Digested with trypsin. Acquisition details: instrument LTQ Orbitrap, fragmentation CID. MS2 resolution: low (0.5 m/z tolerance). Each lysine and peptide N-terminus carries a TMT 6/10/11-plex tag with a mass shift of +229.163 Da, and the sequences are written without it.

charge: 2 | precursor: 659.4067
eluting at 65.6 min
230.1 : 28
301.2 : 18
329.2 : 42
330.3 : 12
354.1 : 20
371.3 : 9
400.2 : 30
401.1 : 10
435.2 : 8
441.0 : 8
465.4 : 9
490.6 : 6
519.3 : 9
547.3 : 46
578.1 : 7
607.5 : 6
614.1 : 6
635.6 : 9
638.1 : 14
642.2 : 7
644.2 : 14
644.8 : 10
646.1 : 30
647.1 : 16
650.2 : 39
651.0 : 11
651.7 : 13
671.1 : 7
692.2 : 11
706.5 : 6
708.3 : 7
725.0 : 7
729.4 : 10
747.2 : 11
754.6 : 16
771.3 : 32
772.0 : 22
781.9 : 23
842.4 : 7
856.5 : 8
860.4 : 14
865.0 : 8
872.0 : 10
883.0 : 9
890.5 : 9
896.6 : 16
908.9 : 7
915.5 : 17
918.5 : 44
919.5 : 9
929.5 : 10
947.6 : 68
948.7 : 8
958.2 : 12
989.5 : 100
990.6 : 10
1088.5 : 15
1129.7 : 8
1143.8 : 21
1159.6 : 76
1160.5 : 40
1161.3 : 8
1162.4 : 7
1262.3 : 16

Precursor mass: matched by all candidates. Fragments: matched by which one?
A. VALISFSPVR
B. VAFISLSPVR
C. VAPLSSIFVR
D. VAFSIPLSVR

VAFISLSPVR, labeled B.

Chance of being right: 99%
Marked peaks:
m/z 989.5: y9
m/z 947.6: b7
m/z 547.3: b3
m/z 918.5: y8
m/z 329.2: b1
m/z 650.2: prec-18(2+)
m/z 771.3: y7
m/z 400.2: b2
m/z 354.1: y3-17
m/z 301.2: a1
m/z 860.4: b6
m/z 729.4: b5-18
m/z 929.5: b7-18
m/z 990.6: y9 M+1
m/z 401.1: b2 M+1
m/z 519.3: a3
m/z 371.3: y3
m/z 919.5: y8 M+1
m/z 948.7: b7 M+1
m/z 842.4: b6-18